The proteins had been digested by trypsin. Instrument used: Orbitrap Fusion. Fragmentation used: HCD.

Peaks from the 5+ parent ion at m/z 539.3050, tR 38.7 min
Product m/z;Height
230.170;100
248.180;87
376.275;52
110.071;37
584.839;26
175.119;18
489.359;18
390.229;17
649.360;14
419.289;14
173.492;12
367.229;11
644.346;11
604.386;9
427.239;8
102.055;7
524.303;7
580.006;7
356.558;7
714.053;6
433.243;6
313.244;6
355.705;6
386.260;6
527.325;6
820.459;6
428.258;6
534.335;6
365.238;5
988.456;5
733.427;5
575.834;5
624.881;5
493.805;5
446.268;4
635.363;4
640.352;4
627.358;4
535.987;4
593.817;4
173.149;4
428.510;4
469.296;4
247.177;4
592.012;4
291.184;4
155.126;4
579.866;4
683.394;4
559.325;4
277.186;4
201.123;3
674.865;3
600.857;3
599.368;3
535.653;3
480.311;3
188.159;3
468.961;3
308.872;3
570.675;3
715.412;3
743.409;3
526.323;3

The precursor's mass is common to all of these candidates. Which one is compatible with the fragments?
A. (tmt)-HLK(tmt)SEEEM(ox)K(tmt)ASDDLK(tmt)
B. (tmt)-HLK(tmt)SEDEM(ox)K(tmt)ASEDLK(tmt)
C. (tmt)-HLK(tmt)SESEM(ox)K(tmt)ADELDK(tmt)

Choose B, (tmt)-HLK(tmt)SEDEM(ox)K(tmt)ASEDLK(tmt). b and y ion matches: 8 for A, 15 for B and 10 for C.

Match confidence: 0.99
Peak assignments: y1+ = 376.275, y2+ = 489.359, y3+ = 604.386, y4+ = 733.427, y5+ = 820.459, y7++ = 624.881, b1+ = 367.229, b2+ = 480.311, b3++ = 419.289, b4+++ = 308.872, b5++ = 527.325, b6++ = 584.839, b6+++ = 390.229, b7++ = 649.360, b7+++ = 433.243, y4-H2O+ = 715.412, b6-H2O++ = 575.834, b7-H2O++ = 640.352, immonium E = 102.055, immonium H = 110.071, intact tag = 230.170